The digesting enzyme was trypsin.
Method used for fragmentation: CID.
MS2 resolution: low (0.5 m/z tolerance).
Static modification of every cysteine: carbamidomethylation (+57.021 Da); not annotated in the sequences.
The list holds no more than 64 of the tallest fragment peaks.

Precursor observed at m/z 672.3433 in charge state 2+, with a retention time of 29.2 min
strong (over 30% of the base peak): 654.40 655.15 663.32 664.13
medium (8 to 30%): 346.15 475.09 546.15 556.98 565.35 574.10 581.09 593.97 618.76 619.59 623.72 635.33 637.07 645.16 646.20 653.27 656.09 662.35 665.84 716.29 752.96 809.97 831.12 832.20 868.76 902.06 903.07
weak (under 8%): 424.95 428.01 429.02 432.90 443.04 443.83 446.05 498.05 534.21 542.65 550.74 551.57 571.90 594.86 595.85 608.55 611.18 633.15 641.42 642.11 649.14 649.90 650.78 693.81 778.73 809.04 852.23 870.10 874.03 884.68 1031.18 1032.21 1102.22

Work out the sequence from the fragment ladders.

In neutral form, the 2+ precursor at m/z 672.3433 has a mass of 1342.672 Da.

The y ladder begins at 19.018 (water plus a proton) and is read from the C-terminus:
y 346.15: +327.13 = unidentified residues
y 475.09: +128.94 = E
y 574.10: +99.01 = V
y 645.16: +71.06 = A
y 716.29: +71.13 = A
y 831.12: +114.83 = D
y 902.06: +70.94 = A
y 1031.18: +129.12 = E
y 1102.22: +71.04 = A
From the last y ion to the whole peptide (MH+): 241.46 = tentatively K/Q + L/I, order unknown

Putting the steps together: [gap 241.46]AEADAAVE[gap 327.13]. This is not a full sequence.

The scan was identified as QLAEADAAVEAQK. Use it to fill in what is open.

QL accounts for the 241.46 gap (calc. 241.143).
AQK accounts for the 327.13 gap (calc. 327.191).
Its calculated mass is 1342.673 Da, and the precursor gives 1342.672.

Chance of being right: 0.99
What each peak is: 346.15 [y3], 424.95 [b4-NH3], 475.09 [y4], 574.10 [y5], 611.18 [b6-NH3], 645.16 [y6], 663.32 [precursor-H2O^2+], 716.29 [y7], 831.12 [y8], 852.23 [b9-NH3], 902.06 [y9], 903.07 [y9 isotope], 1031.18 [y10], 1102.22 [y11]